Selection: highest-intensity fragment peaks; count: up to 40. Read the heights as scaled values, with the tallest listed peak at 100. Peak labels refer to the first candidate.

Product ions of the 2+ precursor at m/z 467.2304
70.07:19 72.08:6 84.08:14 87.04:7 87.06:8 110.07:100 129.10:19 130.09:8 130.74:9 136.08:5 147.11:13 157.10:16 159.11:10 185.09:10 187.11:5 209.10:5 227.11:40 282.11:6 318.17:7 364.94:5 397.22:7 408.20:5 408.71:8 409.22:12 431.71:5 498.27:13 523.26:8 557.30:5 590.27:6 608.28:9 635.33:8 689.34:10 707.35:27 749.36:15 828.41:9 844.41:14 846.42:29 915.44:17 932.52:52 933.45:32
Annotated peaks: 227.11: y2 +HA, 397.22: y4 +AV, 498.27: y5 +T, 635.33: y6 +H, 318.17: y6(2+), 846.42: y8 +PN, 185.09: b2 +SP, 608.28: b6, 707.35: b7 +V, 844.41: b8 +H, 209.10: y2-H2O, 828.41: y8-H2O, 282.11: b3-NH3, 590.27: b6-H2O, 689.34: b7-H2O, 157.10: a2, 933.45: precursor, 409.22: internal HTAV, 70.07: immonium P, 72.08: immonium V, 87.06: immonium N, 110.07: immonium H
Top hit: SPNHTAVHA
Confidence: almost certain
Not ruled out: none close
Modified residues: none; Chemical formula: C39H60N14O13; Calculated mass: 932.4464 Da; Matched intensity: 65%; From protein: Homeodomain-interacting protein kinase 3 (HIPK3, Q9H422); Species: Homo sapiens; Order not shown by the fragments: none

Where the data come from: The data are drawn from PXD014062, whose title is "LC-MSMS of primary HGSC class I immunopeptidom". The sample material stems from Homo sapiens. Experimental condition: material: ovarian tumor tissue; clinical group: high-grade serous ovarian carcinoma; extract: MHC class I immunoprecipitated peptides (W6/32). Take into account that no protease digestion was applied to these peptides. The experiment used Q Exactive HF as its mass spectrometer.